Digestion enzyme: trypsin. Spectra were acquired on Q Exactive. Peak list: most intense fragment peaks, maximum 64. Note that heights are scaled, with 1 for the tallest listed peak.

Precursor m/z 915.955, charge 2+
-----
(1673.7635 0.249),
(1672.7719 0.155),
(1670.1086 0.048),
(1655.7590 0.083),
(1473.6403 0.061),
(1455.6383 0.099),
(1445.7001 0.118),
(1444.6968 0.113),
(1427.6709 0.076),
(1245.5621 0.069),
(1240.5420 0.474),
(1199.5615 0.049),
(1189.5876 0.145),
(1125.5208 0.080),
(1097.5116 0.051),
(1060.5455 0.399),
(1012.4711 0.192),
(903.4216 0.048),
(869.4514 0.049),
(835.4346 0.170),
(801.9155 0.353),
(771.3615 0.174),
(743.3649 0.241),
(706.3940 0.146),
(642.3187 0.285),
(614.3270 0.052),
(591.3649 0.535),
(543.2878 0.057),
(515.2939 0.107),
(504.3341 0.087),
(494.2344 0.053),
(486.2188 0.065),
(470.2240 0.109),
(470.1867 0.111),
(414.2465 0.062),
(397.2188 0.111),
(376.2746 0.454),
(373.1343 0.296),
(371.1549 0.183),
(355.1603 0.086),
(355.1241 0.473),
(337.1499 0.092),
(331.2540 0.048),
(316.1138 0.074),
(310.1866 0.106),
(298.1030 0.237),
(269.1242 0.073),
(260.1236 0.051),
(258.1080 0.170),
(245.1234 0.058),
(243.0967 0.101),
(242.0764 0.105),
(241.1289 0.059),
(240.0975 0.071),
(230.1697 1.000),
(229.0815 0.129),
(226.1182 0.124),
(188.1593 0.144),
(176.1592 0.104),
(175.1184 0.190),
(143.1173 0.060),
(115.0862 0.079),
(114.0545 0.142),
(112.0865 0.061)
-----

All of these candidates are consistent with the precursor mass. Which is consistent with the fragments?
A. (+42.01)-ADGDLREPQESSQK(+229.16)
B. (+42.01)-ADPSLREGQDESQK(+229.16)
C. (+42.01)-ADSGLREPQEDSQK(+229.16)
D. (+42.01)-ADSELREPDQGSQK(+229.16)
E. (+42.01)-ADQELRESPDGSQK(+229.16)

C: (+42.01)-ADSGLREPQEDSQK(+229.16). Matches (b and y ions) = 8 for A, 9 for B, 18 for C, 9 for D and 9 for E.

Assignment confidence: 0.99
Fragment matches: 230.1697 (cleaved tag) | 591.3649 (y3+) | 1240.5420 (b11+) | 355.1241 (b4-H2O+) | 376.2746 (y1+) | 1060.5455 (y7+) | 801.9155 (y12++) | 373.1343 (b4+) | 642.3187 (b6+) | 743.3649 (a7+) | 298.1030 (b3-H2O+) | 771.3615 (b7+) | 258.1080 (int. QE) | 835.4346 (y5+) | 706.3940 (y4+) | 1189.5876 (y8+) | 114.0545 (b1+) | 229.0815 (b2+) | 226.1182 (int. PQ) | 470.1867 (int. PQED) | 1455.6383 (b13+) | 337.1499 (int. EPQ-H2O) | 504.3341 (y2+) | 355.1603 (int. EPQ) | 1125.5208 (b10+) | 316.1138 (b3+) | 240.0975 (int. QE-H2O) | 486.2188 (b5+) | 414.2465 (int. SGLR) | 112.0865 (imm. R-NH3) | 614.3270 (a6+)